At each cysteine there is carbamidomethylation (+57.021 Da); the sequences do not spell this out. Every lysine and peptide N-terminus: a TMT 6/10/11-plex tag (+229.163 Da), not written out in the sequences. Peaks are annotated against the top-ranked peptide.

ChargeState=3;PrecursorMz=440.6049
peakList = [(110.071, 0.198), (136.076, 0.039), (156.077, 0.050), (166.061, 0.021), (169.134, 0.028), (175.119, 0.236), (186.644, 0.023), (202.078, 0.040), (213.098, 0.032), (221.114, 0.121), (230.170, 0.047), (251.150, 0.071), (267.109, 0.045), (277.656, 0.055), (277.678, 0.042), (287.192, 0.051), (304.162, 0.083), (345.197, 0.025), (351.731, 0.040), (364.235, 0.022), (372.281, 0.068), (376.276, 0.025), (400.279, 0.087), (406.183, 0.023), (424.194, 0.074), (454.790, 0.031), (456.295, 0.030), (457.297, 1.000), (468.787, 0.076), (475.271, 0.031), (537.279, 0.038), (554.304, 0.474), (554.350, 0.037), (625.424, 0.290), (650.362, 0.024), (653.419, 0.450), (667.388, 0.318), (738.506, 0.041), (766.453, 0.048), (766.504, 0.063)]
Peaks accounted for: [(175.119, "y1"), (304.162, "y2"), (221.114, "y3^2"), (554.304, "y4"), (277.656, "y4^2"), (667.388, "y5"), (766.453, "y6"), (287.192, "b1"), (400.279, "b2"), (457.297, "b3"), (554.350, "b4"), (653.419, "b5"), (766.504, "b6"), (424.194, "y3-17"), (537.279, "y4-17"), (650.362, "y5-17"), (372.281, "a2"), (625.424, "a5"), (738.506, "a6"), (251.150, "LH internal"), (267.109, "HE internal"), (364.235, "ILH internal"), (110.071, "imm(H)"), (230.170, "cleaved tag")]
Likeliest peptide: GIGPVILHER - 99%
Modifications: only the fixed ones
Chemical formula: C57[13C]4H103N16[15N]O15
Mass error: +0.3 ppm
Matched intensity: 88%
Cleavage: one end was not made by the enzyme

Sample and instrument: The material is from Chryseobacterium sp. P567. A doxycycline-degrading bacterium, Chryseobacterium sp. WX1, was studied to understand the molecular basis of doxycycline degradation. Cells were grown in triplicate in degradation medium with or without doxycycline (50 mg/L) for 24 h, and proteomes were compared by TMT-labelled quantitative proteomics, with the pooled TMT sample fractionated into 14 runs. Sample details: strain: WX1; material: cells; time: 24 h; medium: doxycycline degradation medium. Proteins were subjected to digestion with trypsin. Acquisition details: instrument Orbitrap Exploris 480, fragmentation HCD.